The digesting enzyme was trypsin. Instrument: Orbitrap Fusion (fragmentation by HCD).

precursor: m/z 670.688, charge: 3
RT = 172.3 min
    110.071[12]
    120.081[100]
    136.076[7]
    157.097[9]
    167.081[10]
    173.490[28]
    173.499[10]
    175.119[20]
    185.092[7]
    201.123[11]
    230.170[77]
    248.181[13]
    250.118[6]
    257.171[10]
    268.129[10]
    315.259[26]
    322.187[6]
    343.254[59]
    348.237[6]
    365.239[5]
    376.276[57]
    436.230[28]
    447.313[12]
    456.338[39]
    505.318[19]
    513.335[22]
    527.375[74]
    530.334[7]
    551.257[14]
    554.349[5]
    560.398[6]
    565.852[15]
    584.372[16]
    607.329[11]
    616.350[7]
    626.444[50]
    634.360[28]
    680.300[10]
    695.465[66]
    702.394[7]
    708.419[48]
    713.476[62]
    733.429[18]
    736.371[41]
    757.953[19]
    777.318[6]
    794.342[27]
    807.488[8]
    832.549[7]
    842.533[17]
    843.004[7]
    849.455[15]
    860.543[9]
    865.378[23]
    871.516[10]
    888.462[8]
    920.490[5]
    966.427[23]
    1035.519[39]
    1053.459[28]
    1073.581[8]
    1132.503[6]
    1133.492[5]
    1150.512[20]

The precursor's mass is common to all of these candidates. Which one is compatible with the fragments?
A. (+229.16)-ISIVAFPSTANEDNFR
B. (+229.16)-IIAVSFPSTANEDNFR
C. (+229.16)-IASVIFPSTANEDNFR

(+229.16)-IIAVSFPSTANEDNFR, candidate B. The b and y ions that match come to 13 for A, 16 for B and 13 for C.

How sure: 0.99
Annotated peaks:
m/z 175.12: y1
m/z 322.19: y2
m/z 436.23: y3
m/z 551.26: y4
m/z 680.30: y5
m/z 794.34: y6
m/z 865.38: y7
m/z 966.43: y8
m/z 1053.46: y9
m/z 1150.51: y10
m/z 343.25: b1
m/z 456.34: b2
m/z 527.38: b3
m/z 626.44: b4
m/z 713.48: b5
m/z 860.54: b6
m/z 777.32: y6-NH3
m/z 1132.50: y10-H2O
m/z 1133.49: y10-NH3
m/z 695.47: b5-H2O
m/z 842.53: b6-H2O
m/z 315.26: a1
m/z 832.55: a6
m/z 157.10: internal PS-CO
m/z 167.08: internal PS-H2O
m/z 185.09: internal PS
m/z 120.08: Imm-F
m/z 230.17: cleaved tag